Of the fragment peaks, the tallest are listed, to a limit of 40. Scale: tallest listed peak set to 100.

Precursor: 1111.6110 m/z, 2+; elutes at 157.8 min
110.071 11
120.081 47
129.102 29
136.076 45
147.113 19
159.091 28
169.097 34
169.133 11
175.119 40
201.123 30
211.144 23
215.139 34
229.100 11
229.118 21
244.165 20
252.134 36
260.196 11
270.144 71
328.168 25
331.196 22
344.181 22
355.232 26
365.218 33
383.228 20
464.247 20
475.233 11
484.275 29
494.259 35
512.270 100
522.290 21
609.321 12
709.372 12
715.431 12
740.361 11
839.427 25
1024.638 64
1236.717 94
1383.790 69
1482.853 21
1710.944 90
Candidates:
- PATLEPMVFPDPVISIAVTPK	99%
Modified residues: none; Elemental formula: C104H168N22O29S; Mass error: +0.3 ppm; Matched intensity: 81%; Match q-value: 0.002; Stretches of unproven order: P1-A2, P10-D11, P12-I14, S15-T19
Ion assignments: 147.11 -> y1 +K, 244.17 -> y2 +P, 715.43 -> y7, 1024.64 -> y10 +PVI, 1236.72 -> y12 +PD, 1383.79 -> y13 +F, 1482.85 -> y14 +V, 1710.94 -> y16 +PM, 169.10 -> b2 +PA, 270.14 -> b3 +T, 383.23 -> b4 +L, 512.27 -> b5 +E, 609.32 -> b6 +P, 740.36 -> b7 +M, 839.43 -> b8 +V, 129.10 -> y1-H2O, 252.13 -> b3-H2O, 365.22 -> b4-H2O, 494.26 -> b5-H2O, 355.23 -> a4, 484.28 -> a5, 201.12 -> internal IS, 215.14 -> internal TL, 229.10 -> internal PM, 328.17 -> internal PMV, 344.18 -> internal TLE, 475.23 -> internal PMVF, 522.29 -> internal PDPVI, 120.08 -> immonium F

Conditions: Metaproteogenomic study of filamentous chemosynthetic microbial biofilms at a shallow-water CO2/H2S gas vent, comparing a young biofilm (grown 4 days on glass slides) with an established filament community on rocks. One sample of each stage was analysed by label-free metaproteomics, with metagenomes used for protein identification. Sample details: organism: microbial mat metagenome (Epsilon- and Gammaproteobacteria); material: filamentous microbial biofilm; setting: shallow-water marine gas vent, about 3 m depth; extract: total protein, Laemmli buffer and urea, in-gel trypsin digest; method: label-free nanoLC-MS/MS, C18, Q Exactive HF, data-dependent acquisition. The digest was prepared with trypsin.